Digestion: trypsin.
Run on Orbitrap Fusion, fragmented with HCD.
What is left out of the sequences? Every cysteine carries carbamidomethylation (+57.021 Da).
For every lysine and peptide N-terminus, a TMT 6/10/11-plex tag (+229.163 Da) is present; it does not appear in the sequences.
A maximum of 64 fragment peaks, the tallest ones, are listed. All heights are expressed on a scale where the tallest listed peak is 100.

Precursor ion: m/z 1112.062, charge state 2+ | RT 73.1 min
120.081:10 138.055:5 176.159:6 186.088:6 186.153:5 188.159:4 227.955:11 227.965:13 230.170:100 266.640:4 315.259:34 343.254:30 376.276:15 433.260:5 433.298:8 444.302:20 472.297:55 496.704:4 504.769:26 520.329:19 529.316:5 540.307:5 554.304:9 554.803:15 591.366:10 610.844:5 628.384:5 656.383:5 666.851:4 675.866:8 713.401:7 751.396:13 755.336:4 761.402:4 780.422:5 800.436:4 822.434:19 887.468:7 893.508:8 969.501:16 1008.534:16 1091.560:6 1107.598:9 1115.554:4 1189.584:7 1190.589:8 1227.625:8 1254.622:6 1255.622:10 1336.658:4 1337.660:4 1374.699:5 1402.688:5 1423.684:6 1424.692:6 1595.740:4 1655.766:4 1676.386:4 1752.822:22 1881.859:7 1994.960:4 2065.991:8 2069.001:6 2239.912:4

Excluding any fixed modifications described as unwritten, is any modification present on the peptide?
No.

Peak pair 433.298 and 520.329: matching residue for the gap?
Observed 87.031, residue mass 87.032, matched to serine (S).

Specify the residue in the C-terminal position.
Lysine, symbol K.

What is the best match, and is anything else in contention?
IEPSGSSFGYFACASGK, 0.99

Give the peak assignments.
120.081 (F immonium), 230.170 (cleaved tag), 315.259 (a1), 343.254 (b1), 376.276 (y1), 433.298 (y2), 444.302 (a2), 472.297 (b2), 520.329 (y3), 591.366 (y4), 628.384 (a4), 656.383 (b4), 713.401 (b5), 751.396 (y5), 800.436 (b6), 822.434 (y6), 887.468 (b7), 969.501 (y7), 1091.560 (b9), 1189.584 (y9), 1190.589 (y9 isotope), 1254.622 (b10), 1336.658 (y10), 1337.660 (y10 isotope), 1423.684 (y11), 1424.692 (y11 isotope)

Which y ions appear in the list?
y1, y2, y3, y4, y5, y6, y7, y9, y10 and y11.

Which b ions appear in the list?
b1, b2, b4, b5, b6, b7, b9 and b10.

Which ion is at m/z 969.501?
m/z 969.501: y7, the last 7 residues (FACASGK), charge 1+.